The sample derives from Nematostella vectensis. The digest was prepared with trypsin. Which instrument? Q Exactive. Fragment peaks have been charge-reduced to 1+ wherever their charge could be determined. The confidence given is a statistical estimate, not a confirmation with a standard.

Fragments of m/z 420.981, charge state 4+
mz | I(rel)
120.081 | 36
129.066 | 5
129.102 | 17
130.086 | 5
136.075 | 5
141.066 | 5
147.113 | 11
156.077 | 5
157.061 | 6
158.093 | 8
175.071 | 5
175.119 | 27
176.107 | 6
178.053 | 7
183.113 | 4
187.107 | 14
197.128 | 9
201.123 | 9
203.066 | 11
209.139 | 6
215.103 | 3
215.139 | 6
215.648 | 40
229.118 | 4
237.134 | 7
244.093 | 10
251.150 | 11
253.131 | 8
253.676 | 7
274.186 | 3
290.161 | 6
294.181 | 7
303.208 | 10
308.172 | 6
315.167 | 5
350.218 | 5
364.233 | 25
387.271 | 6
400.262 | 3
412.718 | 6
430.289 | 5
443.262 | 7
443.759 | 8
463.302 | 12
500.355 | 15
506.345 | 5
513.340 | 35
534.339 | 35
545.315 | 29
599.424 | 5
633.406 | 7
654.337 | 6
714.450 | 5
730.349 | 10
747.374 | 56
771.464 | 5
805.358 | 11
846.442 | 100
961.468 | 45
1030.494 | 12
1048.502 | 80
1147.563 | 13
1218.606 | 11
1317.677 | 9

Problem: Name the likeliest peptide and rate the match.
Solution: LLHVAVSDVSDDVRR [99%]

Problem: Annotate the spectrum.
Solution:
m/z 158.093: y1-NH3
m/z 175.071: internal-SD-CO
m/z 175.119: y1
m/z 187.107: internal-VS
m/z 203.066: internal-SD
m/z 209.139: internal-HV-CO
m/z 215.103: internal-DV
m/z 215.648: y3^2+
m/z 237.134: internal-HV
m/z 251.150: internal-LH
m/z 308.172: internal-HVA
m/z 350.218: internal-LHV
m/z 364.233: b3
m/z 430.289: y3
m/z 463.302: b4
m/z 506.345: a5
m/z 534.339: b5
m/z 545.315: y4
m/z 633.406: b6
m/z 730.349: y6-NH3
m/z 747.374: y6
m/z 846.442: y7
m/z 961.468: y8
m/z 1030.494: y9-H2O
m/z 1048.502: y9
m/z 1147.563: y10
m/z 1218.606: y11
m/z 1317.677: y12

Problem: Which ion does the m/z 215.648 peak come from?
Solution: The peak at m/z 215.648 is assigned to y3^2+, which represents the last 3 residues (VRR), charge 2+.

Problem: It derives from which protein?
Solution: 26S proteasome non-ATPase regulatory subunit 1 (NEMVEDRAFT_v1g193603, A7SUA4), residues 612 to 626 (other genes whose proteins hold it: 1).